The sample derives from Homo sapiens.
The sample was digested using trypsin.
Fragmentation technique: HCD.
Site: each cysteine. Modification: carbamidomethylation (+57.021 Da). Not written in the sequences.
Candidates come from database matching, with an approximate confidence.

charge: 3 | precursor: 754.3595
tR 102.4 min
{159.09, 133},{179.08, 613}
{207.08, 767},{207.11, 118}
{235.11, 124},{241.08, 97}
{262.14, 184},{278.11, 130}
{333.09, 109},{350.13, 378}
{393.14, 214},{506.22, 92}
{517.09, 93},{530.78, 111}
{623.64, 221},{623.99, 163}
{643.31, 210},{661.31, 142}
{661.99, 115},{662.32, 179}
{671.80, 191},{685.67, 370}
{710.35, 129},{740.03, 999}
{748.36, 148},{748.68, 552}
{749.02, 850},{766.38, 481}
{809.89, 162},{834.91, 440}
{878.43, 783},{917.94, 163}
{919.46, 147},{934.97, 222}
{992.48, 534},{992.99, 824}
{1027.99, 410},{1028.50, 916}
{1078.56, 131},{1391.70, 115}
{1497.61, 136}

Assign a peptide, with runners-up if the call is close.
(carb)-YADLSHNRLNDYIFSFDK
Assignment confidence: 99%
Lower-ranked matches: none

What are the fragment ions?
179.08	a1
207.08	b1
207.11	int(FS-CO)
235.11	int(FS)
262.14	y2
278.11	b2
350.13	int(SFD)
393.14	b3
506.22	b4
623.64	y15+++
643.31	y5
661.99	y16+++
662.32	y16+++ isotope
671.80	b11++
685.67	y17+++
748.36	precursor-H2O+++
748.68	precursor-NH3+++
749.02	precursor-NH3+++ isotope
766.38	y12++
809.89	b13++
834.91	y13++
878.43	y14++
917.94	b15-H2O++
919.46	y7
934.97	y15++
992.48	y16++
992.99	y16++ isotope
1027.99	y17++
1028.50	y17++ isotope